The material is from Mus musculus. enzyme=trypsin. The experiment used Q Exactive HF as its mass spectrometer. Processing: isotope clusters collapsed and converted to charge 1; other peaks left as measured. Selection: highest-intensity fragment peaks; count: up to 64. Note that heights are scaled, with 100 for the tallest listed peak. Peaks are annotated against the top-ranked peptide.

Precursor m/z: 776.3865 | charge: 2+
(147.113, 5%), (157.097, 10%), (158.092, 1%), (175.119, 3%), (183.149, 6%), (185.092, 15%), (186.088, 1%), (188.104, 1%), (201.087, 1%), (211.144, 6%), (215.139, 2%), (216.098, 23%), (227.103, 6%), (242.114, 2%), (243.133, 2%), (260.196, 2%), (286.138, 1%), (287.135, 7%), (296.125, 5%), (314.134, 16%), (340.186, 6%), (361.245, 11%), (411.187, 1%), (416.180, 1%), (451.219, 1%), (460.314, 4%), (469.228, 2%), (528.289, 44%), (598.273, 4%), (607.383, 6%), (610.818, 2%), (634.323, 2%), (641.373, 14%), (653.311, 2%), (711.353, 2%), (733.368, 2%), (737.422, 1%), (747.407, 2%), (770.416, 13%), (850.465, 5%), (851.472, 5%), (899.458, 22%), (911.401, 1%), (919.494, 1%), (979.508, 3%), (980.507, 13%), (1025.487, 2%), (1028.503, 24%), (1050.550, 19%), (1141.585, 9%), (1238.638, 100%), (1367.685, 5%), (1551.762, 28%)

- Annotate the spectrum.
  y1 +R 175.119, y4 +PQQ 528.289, y5 +L 641.373, y6 +E 770.416, y7 +E 899.458, y8 +E 1028.503, y9 +L 1141.585, y10 +P 1238.638, y11 +E 1367.685, b2 +SP 185.092, b3 +E 314.134, b4 +P 411.187, b6 +LE 653.311, b8 +EE 911.401, y1-17 158.092, y10-18^2 610.818, b3-18 296.125, a2 157.097, a3 286.138, precursor 1551.762, PL-28 internal 183.149, PL internal 211.144, LE-28 internal 215.139, PE internal 227.103, LE internal 243.133, EPL internal 340.186, EPLE internal 469.228, PLEEE internal 598.273, PLEEEL internal 711.353

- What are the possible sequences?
  - SPEPLEEELPQQR (99%)